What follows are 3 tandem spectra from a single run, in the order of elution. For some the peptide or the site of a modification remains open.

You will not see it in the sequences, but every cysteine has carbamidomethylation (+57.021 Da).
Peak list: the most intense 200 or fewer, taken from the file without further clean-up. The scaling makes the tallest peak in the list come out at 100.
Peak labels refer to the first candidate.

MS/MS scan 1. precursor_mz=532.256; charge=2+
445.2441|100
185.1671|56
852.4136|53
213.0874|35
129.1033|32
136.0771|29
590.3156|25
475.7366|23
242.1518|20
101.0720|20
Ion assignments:
y1-H2O 129.1033
y5 590.3156
y7 852.4136
Likeliest peptide: GGPDFSNLEK
Chance of being right: 60%
Alternative assignments: something unlisted (prob. 40%)
Measured neutral mass: 1062.497 Da

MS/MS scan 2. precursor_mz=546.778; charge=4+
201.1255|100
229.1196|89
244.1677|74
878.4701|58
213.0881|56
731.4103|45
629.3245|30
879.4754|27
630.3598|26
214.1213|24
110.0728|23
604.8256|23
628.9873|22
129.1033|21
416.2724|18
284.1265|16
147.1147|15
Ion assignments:
H immonium 110.0728
y1-H2O 129.1033
y1 147.1147
a2 201.1255
int. PD 213.0881
b2 229.1196
y2 244.1677
int. APD 284.1265
y10++ 604.8256
y16+++ 628.9873
y16+++ iso1 629.3245
Likeliest peptide: VEAPDVEVHGPDWHLKMPK
Chance of being right: 90%
Mods: none
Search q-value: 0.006
Measured neutral mass: 2183.083 Da

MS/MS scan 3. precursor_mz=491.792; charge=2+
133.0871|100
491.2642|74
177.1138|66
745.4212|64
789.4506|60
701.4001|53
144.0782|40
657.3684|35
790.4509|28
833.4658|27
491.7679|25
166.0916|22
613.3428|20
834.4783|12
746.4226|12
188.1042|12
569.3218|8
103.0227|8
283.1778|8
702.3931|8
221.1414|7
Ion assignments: no ion series assigned
Likeliest peptide: unassigned
Measured neutral mass: 981.569 Da

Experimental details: In terms of species, the sample is from Mus musculus. Conditions of this sample: strain: mouse embryonic fibroblasts, K-Ras G12V; material: cells; extract: Hsc70 co-immunoprecipitation. The proteins had been digested by trypsin. The instrument used was Q Exactive.